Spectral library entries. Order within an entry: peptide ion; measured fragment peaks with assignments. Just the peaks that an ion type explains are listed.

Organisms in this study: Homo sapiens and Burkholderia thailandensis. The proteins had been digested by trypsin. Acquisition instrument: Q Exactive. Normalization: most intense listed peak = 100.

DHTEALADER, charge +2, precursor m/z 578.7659
110.072: 29.3 (imm H)
175.120: 51.4 (y1)
225.098: 21.6 (a2)
253.093: 100.0 (b2)
304.162: 82.0 (y2)
512.250: 14.4 (y9-18(2+))
569.766: 40.2 (precursor-18(2+))
570.259: 12.6 (precursor-17(2+))
674.346: 13.6 (y6)
803.387: 33.5 (y7)
886.425: 12.4 (y8-18)
904.434: 60.9 (y8)
Confidence: 0.99